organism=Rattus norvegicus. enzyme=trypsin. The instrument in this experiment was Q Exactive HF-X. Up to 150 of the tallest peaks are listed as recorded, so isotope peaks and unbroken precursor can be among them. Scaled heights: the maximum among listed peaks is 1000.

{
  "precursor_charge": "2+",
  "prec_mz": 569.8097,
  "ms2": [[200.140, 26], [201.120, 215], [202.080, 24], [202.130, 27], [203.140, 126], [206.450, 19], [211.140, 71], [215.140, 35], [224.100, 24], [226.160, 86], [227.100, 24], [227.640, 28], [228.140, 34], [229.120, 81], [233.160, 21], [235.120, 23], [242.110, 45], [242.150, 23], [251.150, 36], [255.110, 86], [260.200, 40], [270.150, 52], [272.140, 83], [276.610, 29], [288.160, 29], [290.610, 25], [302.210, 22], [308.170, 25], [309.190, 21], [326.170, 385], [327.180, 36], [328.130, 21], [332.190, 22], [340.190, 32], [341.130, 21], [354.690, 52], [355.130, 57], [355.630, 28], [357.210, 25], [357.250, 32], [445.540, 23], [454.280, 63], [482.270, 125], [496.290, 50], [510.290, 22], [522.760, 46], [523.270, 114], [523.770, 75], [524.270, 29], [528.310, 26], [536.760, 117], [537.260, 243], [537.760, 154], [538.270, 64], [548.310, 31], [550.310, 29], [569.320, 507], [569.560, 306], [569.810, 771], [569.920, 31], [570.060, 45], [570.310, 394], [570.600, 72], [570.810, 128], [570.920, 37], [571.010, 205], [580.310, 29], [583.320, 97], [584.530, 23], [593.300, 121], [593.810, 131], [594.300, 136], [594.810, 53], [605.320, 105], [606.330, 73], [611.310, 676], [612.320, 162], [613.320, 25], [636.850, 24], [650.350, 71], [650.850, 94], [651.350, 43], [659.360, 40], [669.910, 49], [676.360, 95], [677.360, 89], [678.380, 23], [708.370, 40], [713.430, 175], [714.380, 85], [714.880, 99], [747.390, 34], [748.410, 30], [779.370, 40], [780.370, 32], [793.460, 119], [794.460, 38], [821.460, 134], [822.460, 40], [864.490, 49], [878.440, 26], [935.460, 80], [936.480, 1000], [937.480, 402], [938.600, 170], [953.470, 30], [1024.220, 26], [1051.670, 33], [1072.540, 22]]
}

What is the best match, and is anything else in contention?
DRPIEPLDLA
Estimated confidence: 98%
Competing matches: none

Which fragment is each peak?
203.140 y2, 528.310 y5, 272.140 b2, 482.270 b4, 611.310 b5, 708.370 b6, 354.690 b6^2, 821.460 b7, 936.480 b8, 510.290 y5-H2O, 255.110 b2-NH3, 593.300 b5-H2O, 594.300 b5-NH3, 454.280 a4, 583.320 a5, 793.460 a7, 569.810 precursor^2, 326.170 int. PLD, 340.190 int. PIE, 496.290 int. RPIE, 570.310 precursor^2 iso1, 570.810 precursor^2 iso2, 794.460 a7 iso1, 822.460 b7 iso1, 937.480 b8 iso1

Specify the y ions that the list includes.
y2 and y5.

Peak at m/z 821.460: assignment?
m/z 821.460: b7, the first 7 residues (DRPIEPL), charge 1+.

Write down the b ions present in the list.
b2, b4, b5, b6, b7 and b8.

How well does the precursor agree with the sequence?
Error +1.6 ppm vs. calculated m/z 569.8088.